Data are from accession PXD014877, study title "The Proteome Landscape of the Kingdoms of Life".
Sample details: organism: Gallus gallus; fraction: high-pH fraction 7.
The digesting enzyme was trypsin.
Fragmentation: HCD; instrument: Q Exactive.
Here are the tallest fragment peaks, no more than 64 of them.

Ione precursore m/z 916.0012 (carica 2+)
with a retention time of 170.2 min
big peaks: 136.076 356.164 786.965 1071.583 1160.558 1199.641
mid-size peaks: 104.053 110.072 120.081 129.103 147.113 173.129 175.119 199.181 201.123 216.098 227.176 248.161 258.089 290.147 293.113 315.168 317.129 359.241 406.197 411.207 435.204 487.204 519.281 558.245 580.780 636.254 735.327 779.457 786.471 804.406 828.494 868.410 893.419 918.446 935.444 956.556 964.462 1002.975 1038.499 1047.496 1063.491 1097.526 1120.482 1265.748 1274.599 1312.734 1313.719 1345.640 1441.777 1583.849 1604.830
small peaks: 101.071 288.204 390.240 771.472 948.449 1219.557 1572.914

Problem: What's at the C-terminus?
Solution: That is arginine (R).

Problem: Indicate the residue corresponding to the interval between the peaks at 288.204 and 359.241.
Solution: Taking the difference yields 71.037, in agreement with alanine (A), residue mass 71.037.

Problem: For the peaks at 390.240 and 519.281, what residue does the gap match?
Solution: The spacing of 129.041 matches glutamate (E), whose residue mass is 129.043.

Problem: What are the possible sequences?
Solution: LIYELQDQGGELLALR - 99%

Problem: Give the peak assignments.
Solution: 175.119 is y1, 288.204 is y2, 359.241 is y3, 771.472 is y7, 828.494 is y8, 956.556 is y9, 1071.583 is y10, 1199.641 is y11, 1312.734 is y12, 1441.777 is y13, 1604.830 is y14, 227.176 is b2, 390.240 is b3, 519.281 is b4, 199.181 is a2, 406.197 is internal IYE, 101.071 is immonium Q, 136.076 is immonium Y

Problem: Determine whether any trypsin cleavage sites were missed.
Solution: No missed cleavages.

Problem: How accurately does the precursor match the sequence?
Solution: We calculate m/z 916.0016, so the error is -0.5 ppm.

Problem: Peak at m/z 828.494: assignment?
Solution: It is y8 at m/z 828.494: the last 8 residues (GGELLALR), charge 1+.

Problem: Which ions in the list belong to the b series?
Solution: b2, b3 and b4.